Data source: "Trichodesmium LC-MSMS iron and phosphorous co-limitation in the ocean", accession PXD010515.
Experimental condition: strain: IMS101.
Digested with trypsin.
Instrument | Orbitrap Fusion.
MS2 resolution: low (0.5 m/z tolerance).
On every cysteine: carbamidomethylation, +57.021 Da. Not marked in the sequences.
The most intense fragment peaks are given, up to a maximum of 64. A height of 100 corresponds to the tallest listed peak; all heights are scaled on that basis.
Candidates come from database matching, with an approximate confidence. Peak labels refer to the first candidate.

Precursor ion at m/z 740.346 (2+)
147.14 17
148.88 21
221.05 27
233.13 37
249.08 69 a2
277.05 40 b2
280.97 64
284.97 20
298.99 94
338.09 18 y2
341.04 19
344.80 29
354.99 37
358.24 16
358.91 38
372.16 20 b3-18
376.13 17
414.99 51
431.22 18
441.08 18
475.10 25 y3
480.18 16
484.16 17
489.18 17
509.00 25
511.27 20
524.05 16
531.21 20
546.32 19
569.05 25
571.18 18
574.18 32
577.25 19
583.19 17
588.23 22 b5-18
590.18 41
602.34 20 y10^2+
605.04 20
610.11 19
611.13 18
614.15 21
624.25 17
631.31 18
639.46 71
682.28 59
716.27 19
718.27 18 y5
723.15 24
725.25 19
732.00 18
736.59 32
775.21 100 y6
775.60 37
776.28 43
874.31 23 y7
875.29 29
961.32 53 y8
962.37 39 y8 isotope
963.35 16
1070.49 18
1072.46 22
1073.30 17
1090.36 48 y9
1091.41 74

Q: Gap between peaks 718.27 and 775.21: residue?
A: A gap of 56.94 fits glycine (G), residue mass 57.02.

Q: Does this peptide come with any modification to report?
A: No modification to report.

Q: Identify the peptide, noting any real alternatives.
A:
1) EFIESVGNEHYR | 0.99

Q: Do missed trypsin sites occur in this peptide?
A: The peptide contains none.

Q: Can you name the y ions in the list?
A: y2, y3, y5, y6, y7, y8, y9 and y10.